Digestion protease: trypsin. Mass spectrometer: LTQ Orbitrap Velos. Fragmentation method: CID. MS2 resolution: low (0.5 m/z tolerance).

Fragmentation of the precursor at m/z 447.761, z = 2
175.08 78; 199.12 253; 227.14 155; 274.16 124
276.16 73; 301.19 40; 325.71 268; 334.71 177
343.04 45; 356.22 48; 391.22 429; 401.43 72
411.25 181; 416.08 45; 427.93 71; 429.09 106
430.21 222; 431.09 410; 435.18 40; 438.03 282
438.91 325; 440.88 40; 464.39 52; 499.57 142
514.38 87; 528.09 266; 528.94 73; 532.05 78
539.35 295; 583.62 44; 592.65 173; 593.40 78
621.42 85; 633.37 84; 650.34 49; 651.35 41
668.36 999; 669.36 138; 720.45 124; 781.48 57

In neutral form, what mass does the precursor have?
Applying (m/z − 1.00728) × 2 yields 893.507 Da.

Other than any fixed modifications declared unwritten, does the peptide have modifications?
No, nothing to report.

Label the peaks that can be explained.
y(1)	175.08
a(2)	199.12
b(2)	227.14
y(2)	274.16
y(5)-H2O²⁺	325.71
y(5)²⁺	334.71
b(3)	356.22
y(6)²⁺	391.22
y(3)	411.25
precursor-H2O²⁺	438.91
y(4)	539.35
b(5)	621.42
y(5)-H2O	650.34
y(5)	668.36
y(5) iso1	669.36
b(6)	720.45
y(6)	781.48

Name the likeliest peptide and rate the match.
LLEQHVR (prob. 0.99)

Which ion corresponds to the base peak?
m/z: 668.36 | Ion: y(5) | Description: the last 5 residues (EQHVR), charge 1+

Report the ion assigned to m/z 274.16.
Assignment for m/z 274.16: y(2), i.e. the last 2 residues (VR), charge 1+.

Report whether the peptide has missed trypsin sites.
There are none.